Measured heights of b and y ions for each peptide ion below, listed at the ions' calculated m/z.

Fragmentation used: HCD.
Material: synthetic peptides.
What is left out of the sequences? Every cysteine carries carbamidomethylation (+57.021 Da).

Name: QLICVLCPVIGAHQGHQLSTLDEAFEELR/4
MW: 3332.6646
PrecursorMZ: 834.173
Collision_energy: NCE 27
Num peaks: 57
175.119 9 y1
242.150 62 b2
288.203 15 y2
347.182 4 y5^2
355.234 45 b3
382.701 1 y6^2
417.246 11 y3
515.265 9 b4
546.288 18 y4
561.277 1 y9^2
595.308 4 b16^3
611.801 2 y10^2
614.333 13 b5
637.994 6 b17^3
675.689 5 b18^3
693.357 53 y5
704.700 4 b19^3
711.859 1 y12^2
713.347 4 y19^3
727.417 13 b6
751.042 7 y20^3
764.394 41 y6
775.888 2 y13^2
784.064 1 y21^3
814.419 5 b22^3
816.415 53 y22^3
844.418 4 y14^2
857.433 7 b23^3
869.759 54 y23^3
872.929 2 y15^2
887.448 11 b7
892.458 7 b16^2
893.436 31 y7
907.454 41 y24^3
936.958 5 y16^2
940.476 25 y25^3
956.488 4 b17^2
993.820 41 y26^3
1005.487 12 y17^2
1008.463 56 y8
1031.515 25 y27^3
1041.006 6 y18^2
1056.546 4 b19^2
1069.209 2 y28^3
1069.517 59 y19^2
1083.569 5 b9
1121.547 22 y9
1126.059 31 y20^2
1175.593 7 y21^2
1222.595 19 y10
1224.119 100 y22^2
1304.135 22 y23^2
1309.627 27 y11
1360.677 16 y24^2
1410.211 2 y25^2
1422.711 9 y12
1550.770 2 y13

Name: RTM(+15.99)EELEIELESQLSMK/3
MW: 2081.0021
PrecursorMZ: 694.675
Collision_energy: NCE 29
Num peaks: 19
147.113 9 y1
278.153 7 y2
365.185 21 y3
453.205 10 b7^2
478.269 8 y4
509.747 6 b8^2
534.234 5 b4
574.269 8 b9^2
606.328 7 y5
663.277 22 b5
693.360 36 y6
776.361 25 b6
822.403 56 y7
905.403 100 b7
935.487 46 y8
1018.487 31 b8
1064.529 26 y9
1147.530 41 b9
1177.613 16 y10

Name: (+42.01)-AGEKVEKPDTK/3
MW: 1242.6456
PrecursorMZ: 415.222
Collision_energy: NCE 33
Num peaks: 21
147.113 21 y1
171.076 5 b2
230.624 16 y4^2
248.160 100 y2
300.119 5 b3
363.187 12 y3
408.727 3 y7^2
428.214 3 b4
441.240 2 b8^2
460.240 65 y4
472.774 14 y8^2
498.753 5 b9^2
527.282 13 b5
537.295 1 y9^2
565.806 22 y10^2
588.335 14 y5
656.325 8 b6
717.378 17 y6
784.420 2 b7
816.446 18 y7
944.541 3 y8

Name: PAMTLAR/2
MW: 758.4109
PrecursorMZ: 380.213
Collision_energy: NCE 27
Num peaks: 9
169.097 40 b2
175.119 12 y1
246.156 3 y2
300.138 3 b3
359.240 7 y3
401.185 1 b4
460.288 32 y4
591.328 92 y5
662.365 100 y6

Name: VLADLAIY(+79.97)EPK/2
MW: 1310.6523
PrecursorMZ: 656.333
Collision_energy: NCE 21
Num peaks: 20
213.160 71 b2
244.166 12 y2
284.197 23 b3
373.208 8 y3
399.224 33 b4
457.225 3 y7^2
512.308 40 b5
550.257 17 y9^2
583.345 41 b6
606.799 19 y10^2
616.238 59 y4
696.429 21 b7
729.322 71 y5
800.359 100 y6
913.443 26 y7
939.459 6 b8
1028.470 35 y8
1068.501 6 b9
1099.507 91 y9
1212.591 3 y10

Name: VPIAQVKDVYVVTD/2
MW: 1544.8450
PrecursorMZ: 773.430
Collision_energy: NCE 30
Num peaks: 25
134.045 4 y1
197.128 21 b2
235.092 100 y2
310.213 12 b3
334.161 22 y3
381.250 12 b4
426.253 4 b8^2
433.229 3 y4
475.787 13 b9^2
509.308 36 b5
557.319 52 b10^2
606.853 47 b11^2
608.377 35 b6
656.387 10 b12^2
706.911 6 b13^2
736.472 9 b7
851.499 17 b8
938.483 3 y8
950.567 27 b9
1037.551 4 y9
1113.630 44 b10
1212.699 51 b11
1236.647 5 y11
1311.767 17 b12
1349.731 3 y12

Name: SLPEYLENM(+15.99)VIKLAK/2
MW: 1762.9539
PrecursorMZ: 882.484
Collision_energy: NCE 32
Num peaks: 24
147.113 7 y1
201.123 7 b2
218.150 12 y2
298.176 2 b3
331.234 12 y3
427.219 3 b4
459.329 14 y4
572.413 7 y5
590.282 3 b5
669.378 12 y11^2
671.481 3 y6
703.366 1 b6
733.900 3 y12^2
773.913 5 b13^2
782.426 100 y13^2
818.517 2 y7
838.968 2 y14^2
932.560 11 y8
1061.602 16 y9
1174.686 12 y10
1305.640 2 b11
1337.750 8 y11
1466.792 2 y12
1563.845 5 y13

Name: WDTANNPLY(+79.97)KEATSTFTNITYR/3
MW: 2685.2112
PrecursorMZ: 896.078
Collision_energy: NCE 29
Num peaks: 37
175.119 11 y1
302.114 35 b2
338.182 13 y2
403.161 22 b3
439.230 36 y3
474.198 9 b4
552.314 16 y4
588.241 13 b5
642.276 2 b10^2
666.357 36 y5
702.284 29 b6
706.798 29 b11^2
742.316 14 b12^2
766.391 10 y13^2
767.405 100 y6
792.840 14 b13^2
799.337 5 b7
836.356 5 b14^2
887.906 21 y14^2
912.421 9 b8
914.473 90 y7
944.448 6 y15^2
992.974 96 y16^2
1015.521 68 y8
1049.996 25 y17^2
1102.553 89 y9
1107.017 26 y18^2
1142.536 17 y19^2
1155.451 9 b9
1193.060 26 y20^2
1203.600 74 y10
1250.573 18 y21^2
1274.638 28 y11
1403.680 11 y12
1412.588 4 b11
1483.625 5 b12
1531.775 6 y13

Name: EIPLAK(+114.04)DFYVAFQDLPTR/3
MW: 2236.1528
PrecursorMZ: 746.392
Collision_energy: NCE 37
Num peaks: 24
175.119 16 y1
187.113 3 y3^2
243.134 13 b2
276.167 5 y2
340.187 1 b3
365.198 2 y6^2
373.219 60 y3
438.732 6 y7^2
474.251 2 y8^2
486.303 100 y4
524.308 16 b5
601.330 58 y5
729.389 54 y6
857.433 5 y13^2
876.457 62 y7
947.495 84 y8
949.494 34 y15^2
998.020 2 y16^2
1046.563 27 y9
1209.626 14 y10
1356.695 9 y11
1471.722 12 y12
1713.859 3 y13
1784.897 1 y14

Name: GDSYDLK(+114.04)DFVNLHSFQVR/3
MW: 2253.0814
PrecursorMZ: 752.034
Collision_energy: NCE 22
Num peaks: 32
173.056 8 b2
175.119 7 y1
260.088 12 b3
387.206 17 y6^2
402.246 3 y3
423.151 5 b4
443.748 8 y7^2
500.770 25 y8^2
538.178 15 b5
549.314 7 y4
550.304 11 y9^2
623.838 30 y10^2
627.786 3 b10^2
636.346 28 y5
651.262 13 b6
681.352 57 y11^2
684.807 3 b11^2
741.349 6 b12^2
773.405 26 y6
802.421 68 y12^2
809.878 11 b13^2
853.394 4 b14^2
858.963 49 y13^2
886.489 5 y7
893.400 15 b7
916.476 100 y14^2
998.008 13 y15^2
1000.532 9 y8
1008.427 11 b8
1040.492 4 b17^2
1041.524 13 y16^2
1254.564 6 b10

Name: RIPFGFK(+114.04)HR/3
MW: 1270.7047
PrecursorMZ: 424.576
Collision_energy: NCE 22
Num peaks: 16
156.593 23 y2^2
175.119 36 y1
270.192 62 b2
277.662 42 y3^2
312.178 76 y2
351.196 44 y4^2
379.706 28 y5^2
501.767 39 y7^2
514.314 44 b4
549.304 31 b8^2
554.316 86 y3
558.309 39 y8^2
571.335 100 b5
701.384 24 y4
718.404 29 b6
758.406 41 y5

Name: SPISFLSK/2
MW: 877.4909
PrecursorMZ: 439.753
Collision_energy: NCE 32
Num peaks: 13
147.113 15 y1
185.092 41 b2
234.145 49 y2
298.176 11 b3
347.229 23 y3
385.208 3 b4
396.237 64 y7^2
494.297 16 y4
532.277 2 b5
581.329 100 y5
645.361 2 b6
694.413 59 y6
791.466 7 y7

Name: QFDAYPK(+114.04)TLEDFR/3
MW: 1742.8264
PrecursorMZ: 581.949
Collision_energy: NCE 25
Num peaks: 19
175.119 2 y1
276.134 3 b2
322.187 24 y2
390.698 2 y6^2
391.161 1 b3
437.214 6 y3
462.198 4 b4
511.767 4 y7^2
560.293 100 y8^2
566.257 25 y4
625.262 7 b5
641.825 19 y9^2
679.341 19 y5
722.314 2 b6
734.857 6 y11^2
780.389 33 y6
808.391 3 y12^2
1022.527 3 y7
1119.579 5 y8